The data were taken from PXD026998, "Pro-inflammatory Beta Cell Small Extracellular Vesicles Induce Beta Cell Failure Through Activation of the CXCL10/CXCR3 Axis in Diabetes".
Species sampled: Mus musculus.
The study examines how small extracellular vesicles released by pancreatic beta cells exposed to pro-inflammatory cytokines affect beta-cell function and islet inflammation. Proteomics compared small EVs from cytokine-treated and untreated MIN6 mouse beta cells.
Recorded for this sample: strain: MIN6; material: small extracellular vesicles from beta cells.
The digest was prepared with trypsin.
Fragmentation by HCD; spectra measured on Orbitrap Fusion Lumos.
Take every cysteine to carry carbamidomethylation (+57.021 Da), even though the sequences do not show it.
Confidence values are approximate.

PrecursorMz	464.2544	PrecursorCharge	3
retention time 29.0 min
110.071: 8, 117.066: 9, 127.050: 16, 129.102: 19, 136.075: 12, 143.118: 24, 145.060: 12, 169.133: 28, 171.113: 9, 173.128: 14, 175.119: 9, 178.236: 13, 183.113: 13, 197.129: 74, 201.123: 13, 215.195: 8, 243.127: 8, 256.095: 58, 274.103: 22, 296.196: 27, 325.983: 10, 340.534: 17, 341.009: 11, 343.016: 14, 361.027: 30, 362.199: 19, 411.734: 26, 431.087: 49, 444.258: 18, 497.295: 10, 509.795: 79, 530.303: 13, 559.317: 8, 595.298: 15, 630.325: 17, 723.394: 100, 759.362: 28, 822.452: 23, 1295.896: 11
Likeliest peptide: GSEVPVVPEHGRK
Chance of being right: 99%
Modifications: none
Chemical formula: C60H99N19O19
Error: +3.5 ppm
Explained intensity: 59%
Protein: Alpha-2-macroglobulin (A2M, Q7SIH1)
Location: 885-897
Organism: Bos taurus
Neutral mass: 1389.741 Da
Residues whose order the peaks leave open: G1-S2, P5-V6, P8-E9, H10-K13
Peaks accounted for:
110.071: 8 immonium H, 117.066: 9 a2, 127.050: 16 b2-H2O, 129.102: 19 y1-H2O, 136.075: 12 unknown, 143.118: 24 unknown, 145.060: 12 b2, 169.133: 28 VP-CO internal, 171.113: 9 unknown, 173.128: 14 unknown, 175.119: 9 unknown, 178.236: 13 unknown, 183.113: 13 unknown, 197.129: 74 VP internal, 201.123: 13 unknown, 215.195: 8 unknown, 243.127: 8 unknown, 256.095: 58 b3-H2O, 274.103: 22 b3, 296.196: 27 VPV internal, 325.983: 10 unknown, 340.534: 17 unknown, 341.009: 11 unknown, 343.016: 14 unknown, 361.027: 30 unknown, 362.199: 19 y6++, 411.734: 26 y7++, 431.087: 49 unknown, 444.258: 18 unknown, 497.295: 10 y4, 509.795: 79 y9++, 530.303: 13 unknown, 559.317: 8 unknown, 595.298: 15 unknown, 630.325: 17 unknown, 723.394: 100 y6, 759.362: 28 unknown, 822.452: 23 y7, 1295.896: 11 unknown